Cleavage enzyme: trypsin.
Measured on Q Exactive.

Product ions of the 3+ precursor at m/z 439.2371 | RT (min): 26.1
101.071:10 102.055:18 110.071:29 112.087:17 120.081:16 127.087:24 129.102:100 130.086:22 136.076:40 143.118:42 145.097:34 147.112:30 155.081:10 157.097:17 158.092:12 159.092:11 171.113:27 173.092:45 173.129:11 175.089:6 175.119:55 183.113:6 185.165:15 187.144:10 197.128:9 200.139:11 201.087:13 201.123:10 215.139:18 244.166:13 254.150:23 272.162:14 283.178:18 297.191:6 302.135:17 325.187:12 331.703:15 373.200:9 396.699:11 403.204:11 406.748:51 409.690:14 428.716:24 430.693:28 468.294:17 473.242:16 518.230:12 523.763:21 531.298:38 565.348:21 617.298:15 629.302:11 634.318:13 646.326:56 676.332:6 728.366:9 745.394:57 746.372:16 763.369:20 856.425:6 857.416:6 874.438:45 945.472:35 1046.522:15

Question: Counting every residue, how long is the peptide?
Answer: 12 residues long.

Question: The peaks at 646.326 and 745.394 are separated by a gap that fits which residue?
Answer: The separation is 99.068, consistent with valine (V) at residue mass 99.068.

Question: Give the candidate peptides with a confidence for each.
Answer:
#1 VGLTAEVDNNRK (prob. 99%)

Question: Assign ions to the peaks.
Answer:
- 147.11: y1
- 531.30: y4
- 646.33: y5
- 745.39: y6
- 373.20: y6++
- 874.44: y7
- 945.47: y8
- 473.24: y8++
- 1046.52: y9
- 523.76: y9++
- 157.10: b2
- 130.09: y1-NH3
- 629.30: y5-NH3
- 728.37: y6-NH3
- 856.43: y7-H2O
- 857.42: y7-NH3
- 428.72: y7-H2O++
- 129.10: a2
- 254.15: GLT-H2O internal
- 272.16: GLT internal
- 302.14: TAE internal
- 102.06: E immonium
- 112.09: R-NH3 immonium